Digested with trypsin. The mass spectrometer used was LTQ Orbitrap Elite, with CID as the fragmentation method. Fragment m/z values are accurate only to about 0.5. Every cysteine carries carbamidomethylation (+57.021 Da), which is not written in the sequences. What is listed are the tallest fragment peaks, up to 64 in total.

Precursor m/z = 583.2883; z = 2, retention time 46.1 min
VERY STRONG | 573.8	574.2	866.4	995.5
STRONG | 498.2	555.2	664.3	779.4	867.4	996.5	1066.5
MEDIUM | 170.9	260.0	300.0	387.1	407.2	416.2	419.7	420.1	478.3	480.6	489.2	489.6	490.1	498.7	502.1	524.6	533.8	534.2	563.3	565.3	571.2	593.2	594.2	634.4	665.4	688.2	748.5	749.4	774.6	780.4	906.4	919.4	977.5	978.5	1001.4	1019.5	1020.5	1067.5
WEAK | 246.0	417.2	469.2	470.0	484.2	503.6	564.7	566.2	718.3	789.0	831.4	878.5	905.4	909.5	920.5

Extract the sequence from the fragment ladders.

The precursor appears at m/z 583.2883 with charge 2+; its neutral mass is 1164.562 Da.

The y series goes from the C-terminus, and its starting value is water plus a proton (19.018):
y2 260.0: +241.0 = possibly K/Q + L/I (order not shown)
y3 407.2: +147.2 = F
y4 478.3: +71.1 = A
y5 593.2: +114.9 = D
y6 664.3: +71.1 = A
y7 779.4: +115.1 = D
y8 866.4: +87.0 = S
y9 995.5: +129.1 = E
y10 1066.5: +71.0 = A
The gap from the last y ion to the whole peptide (MH+) is 99.1, which corresponds to V

With a proton (1.007) as the starting point, the b ladder from the N-terminus reads:
b? 300.0: +299.0 = possibly L/I + W (order not shown)
b? 387.1: +87.1 = S
b? 502.1: +115.0 = D
b? 688.2: +186.1 = possibly W, or A + D, or E + G, or S + V (order not shown)
b? 906.4: +218.2 = possibly A + F, or A + M(+15.99), or M + S (order not shown)
b? 1019.5: +113.1 = L/I
Whole peptide (MH+, less water) minus the last b ion: 128.1 = K/Q

The matched peptide reads VAESDADAFLK and has a calculated mass of 1164.566 Da. The ladders do not distinguish L from I or K from Q.

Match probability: 99%
Annotation: 574.2 = precursor-H2O^2+, 995.5 = y9, 866.4 = y8, 996.5 = y9 isotope, 867.4 = y8 isotope, 779.4 = y7, 1066.5 = y10, 664.3 = y6, 555.2 = b6-H2O, 498.2 = y9^2+, 593.2 = y5, 300.0 = b3, 502.1 = b5, 1019.5 = b10, 533.8 = y10^2+, 489.2 = y9-H2O^2+, 407.2 = y3, 665.4 = y6 isotope, 1067.5 = y10 isotope, 978.5 = y9-NH3, 1020.5 = b10 isotope, 260.0 = y2, 478.3 = y4, 780.4 = y7 isotope, 387.1 = b4, 688.2 = b7, 977.5 = y9-H2O, 906.4 = b9, 594.2 = y5 isotope, 1001.4 = b10-H2O, 484.2 = b5-H2O